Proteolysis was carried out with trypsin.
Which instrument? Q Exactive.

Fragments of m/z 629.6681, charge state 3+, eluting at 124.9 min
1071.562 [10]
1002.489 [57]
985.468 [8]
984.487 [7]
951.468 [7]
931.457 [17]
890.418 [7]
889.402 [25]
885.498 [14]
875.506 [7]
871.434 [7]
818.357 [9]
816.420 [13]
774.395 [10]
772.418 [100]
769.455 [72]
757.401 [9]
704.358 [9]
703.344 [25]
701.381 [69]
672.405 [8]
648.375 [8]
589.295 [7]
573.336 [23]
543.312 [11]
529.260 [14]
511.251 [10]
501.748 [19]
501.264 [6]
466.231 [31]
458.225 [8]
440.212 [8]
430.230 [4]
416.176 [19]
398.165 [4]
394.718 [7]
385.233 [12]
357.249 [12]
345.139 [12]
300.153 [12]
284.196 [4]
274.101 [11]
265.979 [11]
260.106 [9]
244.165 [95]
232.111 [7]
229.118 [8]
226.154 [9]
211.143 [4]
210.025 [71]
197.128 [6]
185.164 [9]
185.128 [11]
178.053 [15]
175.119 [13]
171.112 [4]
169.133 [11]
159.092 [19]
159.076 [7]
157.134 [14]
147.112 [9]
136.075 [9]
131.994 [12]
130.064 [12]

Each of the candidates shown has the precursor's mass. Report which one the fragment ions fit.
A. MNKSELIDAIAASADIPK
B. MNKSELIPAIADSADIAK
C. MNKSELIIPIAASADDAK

A, MNKSELIDAIAASADIPK. Matching b and y ions: 15 for A, 5 for B and 5 for C.

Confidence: 99%
Annotated peaks: 772.418 y8; 244.165 y2; 701.381 y7; 1002.489 b9; 466.231 b8^2; 703.344 b6; 501.748 b9^2; 931.457 b8; 885.498 y9; 157.134 internal-AI-CO; 816.420 b7; 357.249 y3; 345.139 internal-ASAD; 300.153 internal-IDA; 543.312 y5; 274.101 internal-SAD; 185.128 internal-AI; 1071.562 y11; 226.154 y2-H2O; 147.112 y1; 757.401 y15^2; 985.468 b9-NH3; 229.118 internal-ID; 984.487 b9-H2O; 159.076 internal-AS; 211.143 internal-IP